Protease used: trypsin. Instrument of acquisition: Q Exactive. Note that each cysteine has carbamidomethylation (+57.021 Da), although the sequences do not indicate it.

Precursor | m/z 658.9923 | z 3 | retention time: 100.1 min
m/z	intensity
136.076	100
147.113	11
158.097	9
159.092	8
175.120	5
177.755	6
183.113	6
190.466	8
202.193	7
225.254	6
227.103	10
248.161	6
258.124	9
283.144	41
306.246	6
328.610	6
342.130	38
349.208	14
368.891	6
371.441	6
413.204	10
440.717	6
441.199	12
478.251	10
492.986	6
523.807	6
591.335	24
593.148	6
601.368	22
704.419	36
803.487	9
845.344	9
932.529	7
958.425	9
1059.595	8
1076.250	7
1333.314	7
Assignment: FYPEDVYEEVILETTK, firm
PTMs: none | Elemental formula: C92H135N17O31 | Theoretical neutral mass: 1973.9510 Da | Error: +2.1 ppm | Bond coverage: 8 of 15 | Observed mass: 1973.955 Da
Annotation: 136.076: immonium Y, 283.144: a2, 342.130: int. PED, 704.419: y6, 591.335: y5, 349.208: y3, 441.199: int. PEDV, 147.113: y1, 227.103: int. PE, 478.251: y4, 803.487: y7, 932.529: y8, 248.161: y2